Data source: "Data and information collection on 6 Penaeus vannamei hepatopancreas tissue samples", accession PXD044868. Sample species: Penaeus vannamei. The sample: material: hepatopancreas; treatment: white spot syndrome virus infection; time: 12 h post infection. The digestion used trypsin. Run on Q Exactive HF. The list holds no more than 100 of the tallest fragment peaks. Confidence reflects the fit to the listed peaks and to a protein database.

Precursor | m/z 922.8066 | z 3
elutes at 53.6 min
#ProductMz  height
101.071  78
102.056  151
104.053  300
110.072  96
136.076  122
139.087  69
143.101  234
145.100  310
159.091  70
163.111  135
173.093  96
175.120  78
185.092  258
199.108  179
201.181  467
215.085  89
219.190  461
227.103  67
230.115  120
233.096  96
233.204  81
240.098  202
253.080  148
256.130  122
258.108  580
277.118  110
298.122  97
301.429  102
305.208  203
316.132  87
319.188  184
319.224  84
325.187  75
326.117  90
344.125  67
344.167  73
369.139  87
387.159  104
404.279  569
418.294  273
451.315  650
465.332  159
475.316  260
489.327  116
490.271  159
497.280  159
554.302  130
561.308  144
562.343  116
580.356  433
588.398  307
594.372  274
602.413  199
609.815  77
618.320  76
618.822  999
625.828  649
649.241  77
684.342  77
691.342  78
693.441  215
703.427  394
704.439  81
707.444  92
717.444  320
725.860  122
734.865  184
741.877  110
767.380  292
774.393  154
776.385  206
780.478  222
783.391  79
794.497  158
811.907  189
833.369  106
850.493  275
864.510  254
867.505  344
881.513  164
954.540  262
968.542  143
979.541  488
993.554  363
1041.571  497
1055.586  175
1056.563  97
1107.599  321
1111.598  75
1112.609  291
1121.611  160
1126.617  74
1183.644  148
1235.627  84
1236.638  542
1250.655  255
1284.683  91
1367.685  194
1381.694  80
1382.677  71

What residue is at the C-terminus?
K, that is, lysine.

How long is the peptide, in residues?
Residue count: 20.

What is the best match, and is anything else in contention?
[iTRAQ8plex]-VALDFESEM[Oxidation]NIAASSSTLEK[iTRAQ8plex]
Assignment confidence: very strong, 99%

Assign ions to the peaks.
mz,ion
102.06,imm E
104.05,imm M
404.28,b1
451.32,y1
475.32,b2
562.34,y2-H2O
580.36,y2
588.40,b3
693.44,y3
703.43,b4
794.50,y4
850.49,b5
881.51,y5
968.54,y6
979.54,b6
1055.59,y7
1126.62,y8

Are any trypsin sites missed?
No.

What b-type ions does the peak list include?
b1, b2, b3, b4, b5 and b6.

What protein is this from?
Actin 1 (C7M84_006497, A0A3R7MFH4), residues 221 to 240.